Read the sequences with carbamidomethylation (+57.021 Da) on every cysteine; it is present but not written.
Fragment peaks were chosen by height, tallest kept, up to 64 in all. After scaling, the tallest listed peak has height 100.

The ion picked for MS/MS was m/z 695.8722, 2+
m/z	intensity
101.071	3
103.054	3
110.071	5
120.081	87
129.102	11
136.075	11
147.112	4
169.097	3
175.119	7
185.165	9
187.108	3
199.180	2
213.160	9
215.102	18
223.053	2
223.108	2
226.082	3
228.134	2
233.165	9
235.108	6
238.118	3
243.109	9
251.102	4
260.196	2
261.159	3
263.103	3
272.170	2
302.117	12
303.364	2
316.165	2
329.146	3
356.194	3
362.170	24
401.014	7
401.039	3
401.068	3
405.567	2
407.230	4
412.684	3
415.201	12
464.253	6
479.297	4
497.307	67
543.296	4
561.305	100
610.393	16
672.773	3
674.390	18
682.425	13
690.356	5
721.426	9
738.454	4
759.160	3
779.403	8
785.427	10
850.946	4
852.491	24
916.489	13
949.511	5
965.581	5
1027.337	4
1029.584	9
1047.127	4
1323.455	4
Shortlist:
1. VDFLNQLPGM[Oxidation]LK: 99%
Modified residues: oxidation on M10; Formula: C63H103N15O18S; Calculated mass: 1389.7326 Da; Precursor mass error: -2.0 ppm; Bond coverage: 9 of 11; Neutral mass: 1389.730 Da; Order not shown by the fragments: V1-D2, N5-Q6
Interpreted peaks: 147.112 y1, 260.196 y2, 407.230 y3, 464.253 y4, 561.305 y5, 674.390 y6, 916.489 y8, 215.102 b2, 362.170 b3, 129.102 y1-H2O, 497.307 y5-CH4SO, 610.393 y6-CH4SO, 738.454 y7-CH4SO, 785.427 y7-NH3, 852.491 y8-CH4SO, 965.581 y9-CH4SO, 187.108 a2, 228.134 internal LN, 233.165 internal FL-CO, 235.108 internal DF-CO, 243.109 internal NQ, 261.159 internal FL, 263.103 internal DF, 302.117 internal PGM[Oxidation], 356.194 internal LNQ, 415.201 internal LPGM[Oxidation], 101.071 immonium Q, 120.081 immonium F

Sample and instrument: In terms of species, the sample is from Schistosoma mansoni. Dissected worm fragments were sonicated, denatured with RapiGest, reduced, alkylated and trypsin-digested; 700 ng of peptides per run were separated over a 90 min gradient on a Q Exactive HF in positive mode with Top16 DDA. The sample: material: esophageal fragment of adult worm; time: adult, 45 days after mouse infection. The proteins underwent trypsin digestion. MS/MS acquired on Q Exactive HF.